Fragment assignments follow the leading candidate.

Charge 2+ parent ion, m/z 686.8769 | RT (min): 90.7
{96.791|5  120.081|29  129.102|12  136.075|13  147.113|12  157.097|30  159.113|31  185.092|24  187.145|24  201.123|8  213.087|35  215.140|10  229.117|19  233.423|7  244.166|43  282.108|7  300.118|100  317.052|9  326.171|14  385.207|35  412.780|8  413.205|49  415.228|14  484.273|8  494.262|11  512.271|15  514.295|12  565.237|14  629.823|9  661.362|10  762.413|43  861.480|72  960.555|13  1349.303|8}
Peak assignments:
y1: 147.113
y2: 244.166
y4: 415.228
y5: 514.295
y6: 661.362
y7: 762.413
y8: 861.480
y9: 960.555
b2: 185.092
b3: 300.118
b4: 413.205
b5: 512.271
y1-18: 129.102
b3-18: 282.108
b5-18: 494.262
a2: 157.097
a4: 385.207
a5: 484.273
VT internal: 201.123
PD internal: 213.087
DL internal: 229.117
PDL internal: 326.171
imm F: 120.081
Peptide: SPDLVVTFVGNPK [very high]
Chemical formula: C63H101N15O19; Calculated monoisotopic mass: 1371.7398 Da; Share of listed intensity explained: 82%; Cleavages seen: 10 of 12; Specificity: one end was not made by the enzyme

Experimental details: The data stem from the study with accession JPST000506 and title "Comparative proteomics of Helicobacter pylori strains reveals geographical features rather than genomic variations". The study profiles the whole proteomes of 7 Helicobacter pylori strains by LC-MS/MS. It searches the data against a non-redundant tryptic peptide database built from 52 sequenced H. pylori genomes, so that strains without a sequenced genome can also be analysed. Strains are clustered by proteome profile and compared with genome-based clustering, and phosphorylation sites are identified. The sample: organism: Helicobacter pylori. Enzyme used for proteolysis: trypsin.